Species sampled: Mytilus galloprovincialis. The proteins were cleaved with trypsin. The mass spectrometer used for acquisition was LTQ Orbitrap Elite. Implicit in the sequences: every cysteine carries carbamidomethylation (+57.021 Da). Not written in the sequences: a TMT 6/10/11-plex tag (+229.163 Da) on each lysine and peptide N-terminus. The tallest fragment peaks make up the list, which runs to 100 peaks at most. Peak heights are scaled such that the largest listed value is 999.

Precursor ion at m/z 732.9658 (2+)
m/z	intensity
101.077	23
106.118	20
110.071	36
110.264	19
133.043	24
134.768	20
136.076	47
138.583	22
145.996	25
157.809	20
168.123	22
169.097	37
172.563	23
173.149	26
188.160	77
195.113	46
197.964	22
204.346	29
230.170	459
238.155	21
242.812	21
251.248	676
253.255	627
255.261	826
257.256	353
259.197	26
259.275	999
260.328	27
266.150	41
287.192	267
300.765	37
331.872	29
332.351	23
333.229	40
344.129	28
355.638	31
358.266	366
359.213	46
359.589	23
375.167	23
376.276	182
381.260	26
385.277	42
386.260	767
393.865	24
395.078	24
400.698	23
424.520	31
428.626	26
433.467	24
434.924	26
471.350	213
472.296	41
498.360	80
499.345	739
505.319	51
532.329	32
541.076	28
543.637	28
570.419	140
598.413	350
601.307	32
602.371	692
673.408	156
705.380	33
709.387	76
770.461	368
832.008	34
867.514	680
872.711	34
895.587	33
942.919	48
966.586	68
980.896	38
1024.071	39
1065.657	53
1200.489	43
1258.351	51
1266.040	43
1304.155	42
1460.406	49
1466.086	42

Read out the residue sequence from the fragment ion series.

The 2+ precursor ion, m/z 732.9658, has neutral mass 1463.917 Da.

For the y series, read from the C-terminus and start from water plus a proton (19.018):
y1 376.276: +357.258 = K(+229.16)
y2 505.319: +129.043 = E
y3 602.371: +97.052 = P
y4 673.408: +71.037 = A
y5 770.461: +97.053 = P
y6 867.514: +97.053 = P
y7 966.586: +99.072 = V
Final y -> MH+: 498.34 = a gap that could be L/I + R, after taking off the terminal +229.16

Stepping through the b ions from the N-terminus, beginning from a proton (1.007):
b1 287.192: +286.185 = G with the terminal +229.16
b2 386.260: +99.068 = V
b3 499.345: +113.085 = L/I
b4 598.413: +99.068 = V

The matching peptide is GVIVPPAPEK; 1463.912 Da is its calculated mass. The steps do not tell L from I, so the letters chosen there are not shown by the ladders.

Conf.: very high
Fragment ions: 376.28 = y(1)+ | 505.32 = y(2)+ | 602.37 = y(3)+ | 673.41 = y(4)+ | 770.46 = y(5)+ | 867.51 = y(6)+ | 966.59 = y(7)+ | 287.19 = b(1)+ | 386.26 = b(2)+ | 499.35 = b(3)+ | 598.41 = b(4)+ | 259.20 = a(1)+ | 358.27 = a(2)+ | 471.35 = a(3)+ | 570.42 = a(4)+ | 169.10 = internal-PA | 195.11 = internal-PP | 266.15 = internal-PPA | 230.17 = tag ion